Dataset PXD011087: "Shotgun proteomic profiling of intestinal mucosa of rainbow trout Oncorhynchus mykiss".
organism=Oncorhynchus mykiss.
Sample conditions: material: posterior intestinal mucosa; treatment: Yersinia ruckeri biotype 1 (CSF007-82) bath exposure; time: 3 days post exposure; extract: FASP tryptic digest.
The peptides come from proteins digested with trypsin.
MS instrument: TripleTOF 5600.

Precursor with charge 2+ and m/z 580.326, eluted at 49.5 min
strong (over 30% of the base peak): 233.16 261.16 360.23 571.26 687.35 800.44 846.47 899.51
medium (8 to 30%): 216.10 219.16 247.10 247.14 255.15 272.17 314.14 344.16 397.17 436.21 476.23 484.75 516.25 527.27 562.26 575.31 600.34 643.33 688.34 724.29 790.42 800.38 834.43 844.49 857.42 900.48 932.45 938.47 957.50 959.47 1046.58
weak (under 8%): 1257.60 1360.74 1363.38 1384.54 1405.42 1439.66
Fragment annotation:
y2	272.17
y6	687.35
y7	800.44
y8	899.51
y9	1046.58
b2	261.16
b3	360.23
y2-NH3	255.15
a2	233.16
internal SQ	216.10
Ranking:
* IFVISQAEPR: 99%
Modified residues: none; Molecular formula: C53H86N14O15; Monoisotopic mass: 1158.6397 Da; Explained intensity: 50%; Precursor neutral mass: 1158.637 Da; Order taken from the database: S5-E8, P9-R10